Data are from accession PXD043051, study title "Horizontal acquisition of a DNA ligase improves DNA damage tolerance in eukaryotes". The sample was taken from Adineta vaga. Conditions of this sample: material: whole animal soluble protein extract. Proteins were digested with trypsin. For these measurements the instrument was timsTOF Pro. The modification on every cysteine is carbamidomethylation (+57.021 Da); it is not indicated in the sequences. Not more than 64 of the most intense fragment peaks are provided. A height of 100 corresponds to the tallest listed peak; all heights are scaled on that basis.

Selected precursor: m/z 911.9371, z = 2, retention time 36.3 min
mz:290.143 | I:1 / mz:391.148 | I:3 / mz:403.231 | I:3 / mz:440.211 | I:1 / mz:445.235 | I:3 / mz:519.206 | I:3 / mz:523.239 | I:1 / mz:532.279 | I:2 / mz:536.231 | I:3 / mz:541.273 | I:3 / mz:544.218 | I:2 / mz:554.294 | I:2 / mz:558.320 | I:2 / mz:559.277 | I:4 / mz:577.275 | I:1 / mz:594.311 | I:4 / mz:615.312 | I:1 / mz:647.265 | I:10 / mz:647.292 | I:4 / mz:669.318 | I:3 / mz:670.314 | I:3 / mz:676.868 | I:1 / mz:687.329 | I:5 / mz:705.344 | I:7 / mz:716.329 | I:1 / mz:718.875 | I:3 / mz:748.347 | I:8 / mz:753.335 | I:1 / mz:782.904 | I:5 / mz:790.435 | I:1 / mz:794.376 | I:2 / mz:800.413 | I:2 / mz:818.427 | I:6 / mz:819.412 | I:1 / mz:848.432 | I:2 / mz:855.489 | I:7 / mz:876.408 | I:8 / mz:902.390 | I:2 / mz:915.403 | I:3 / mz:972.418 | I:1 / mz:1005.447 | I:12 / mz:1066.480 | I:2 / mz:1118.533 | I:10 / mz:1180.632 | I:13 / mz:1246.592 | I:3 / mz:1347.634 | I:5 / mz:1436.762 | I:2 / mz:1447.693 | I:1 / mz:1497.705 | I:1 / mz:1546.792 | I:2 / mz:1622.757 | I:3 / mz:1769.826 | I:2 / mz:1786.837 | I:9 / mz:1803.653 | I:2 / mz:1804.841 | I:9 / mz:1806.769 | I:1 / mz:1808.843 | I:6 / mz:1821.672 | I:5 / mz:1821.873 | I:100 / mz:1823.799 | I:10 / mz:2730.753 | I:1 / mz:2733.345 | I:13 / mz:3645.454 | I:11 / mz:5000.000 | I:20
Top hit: LSSSTTQIEQTDEIDR
Confidence: very high
Also possible: nothing close
Modifications: none | Monoisotopic mass: 1821.8592 Da | Error: +0.2 ppm | Cleavages seen: 11 of 15 | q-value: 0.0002 | Order not shown by the fragments: L1-S2, S3-T5, D15-R16
Peak assignments:
- 1005.447: y8
- 1118.533: y9
- 748.347: y6
- 876.408: y7
- 705.344: b7
- 818.427: b8
- 1347.634: y11
- 687.329: b7-H2O
- 647.292: y5
- 559.277: b6-H2O
- 403.231: y3
- 1246.592: y10
- 1622.757: y14
- 532.279: y4
- 800.413: b8-H2O
- 290.143: y2
- 716.329: y12-NH3²⁺
- 790.435: a8
- 577.275: b6